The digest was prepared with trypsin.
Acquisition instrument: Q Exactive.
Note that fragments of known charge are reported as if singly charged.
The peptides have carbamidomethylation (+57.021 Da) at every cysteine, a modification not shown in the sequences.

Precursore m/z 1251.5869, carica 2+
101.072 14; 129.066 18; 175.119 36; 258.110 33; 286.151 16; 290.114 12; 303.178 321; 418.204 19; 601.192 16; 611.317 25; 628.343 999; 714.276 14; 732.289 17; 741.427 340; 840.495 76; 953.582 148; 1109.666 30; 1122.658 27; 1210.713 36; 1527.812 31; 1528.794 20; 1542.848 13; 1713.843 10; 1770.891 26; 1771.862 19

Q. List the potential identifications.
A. GAEMDDLGGESDDTGVLVIPLDQR, 0.99

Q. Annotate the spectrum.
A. 101.072 a2 | 129.066 b2 | 175.119 y1 | 258.110 b3 | 286.151 y2-NH3 | 303.178 y2 | 418.204 y3 | 601.192 b6-H2O | 611.317 y5-NH3 | 628.343 y5 | 714.276 b7-H2O | 732.289 b7 | 741.427 y6 | 840.495 y7 | 953.582 y8 | 1109.666 y10 | 1210.713 y11 | 1527.812 y14 | 1770.891 y17

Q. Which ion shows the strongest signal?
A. For m/z 628.343, the assignment is y5: the last 5 residues (PLDQR), charge 1+.

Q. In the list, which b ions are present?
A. b2, b3 and b7.

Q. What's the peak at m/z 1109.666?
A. That peak, m/z 1109.666, is y10: the last 10 residues (GVLVIPLDQR), charge 1+.